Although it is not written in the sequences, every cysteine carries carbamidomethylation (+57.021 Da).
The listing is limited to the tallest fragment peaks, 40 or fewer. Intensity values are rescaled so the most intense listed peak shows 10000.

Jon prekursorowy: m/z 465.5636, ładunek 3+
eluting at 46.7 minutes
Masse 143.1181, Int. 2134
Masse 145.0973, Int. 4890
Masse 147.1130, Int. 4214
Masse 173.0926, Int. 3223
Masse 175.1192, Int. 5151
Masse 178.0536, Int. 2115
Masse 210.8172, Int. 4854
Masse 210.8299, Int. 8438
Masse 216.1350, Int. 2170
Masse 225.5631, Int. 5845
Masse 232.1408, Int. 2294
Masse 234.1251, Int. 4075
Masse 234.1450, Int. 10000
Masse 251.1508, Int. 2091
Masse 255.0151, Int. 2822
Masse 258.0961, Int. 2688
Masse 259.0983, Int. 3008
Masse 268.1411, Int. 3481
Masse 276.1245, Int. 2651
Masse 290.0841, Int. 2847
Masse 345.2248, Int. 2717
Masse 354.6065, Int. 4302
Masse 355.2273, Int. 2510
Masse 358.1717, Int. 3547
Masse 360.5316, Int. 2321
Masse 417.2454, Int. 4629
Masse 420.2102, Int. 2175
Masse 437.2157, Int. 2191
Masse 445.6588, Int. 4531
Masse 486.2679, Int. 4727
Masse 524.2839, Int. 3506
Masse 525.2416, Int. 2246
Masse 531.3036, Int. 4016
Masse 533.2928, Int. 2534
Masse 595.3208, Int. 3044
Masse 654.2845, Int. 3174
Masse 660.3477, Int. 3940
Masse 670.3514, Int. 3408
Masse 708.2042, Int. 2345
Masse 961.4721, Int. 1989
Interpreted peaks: [(145.0973, "a2+"), (147.1130, "y1+"), (173.0926, "b2+"), (216.1350, "y2-H2O+"), (234.1450, "y2+"), (420.2102, "y4+"), (437.2157, "internal-HLAD"), (533.2928, "y5+"), (670.3514, "y6+"), (961.4721, "y8+")]
Possible peptides:
#1 ATNFYQHLADSK (prob. 0.99)
Modifications: none
Chemical formula: C62H91N17O20
Calculated monoisotopic mass: 1393.6626 Da
Precursor mass error: +4.5 ppm
Bond coverage: 7 of 11
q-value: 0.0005
Peptide ends: one end was not made by the enzyme

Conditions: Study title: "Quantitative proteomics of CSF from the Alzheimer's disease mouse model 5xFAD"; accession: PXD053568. The sample material stems from Mus musculus. The protein sample was treated with trypsin for digestion. The peptide ions were fragmented by HCD; the mass spectrometer was Q Exactive HF.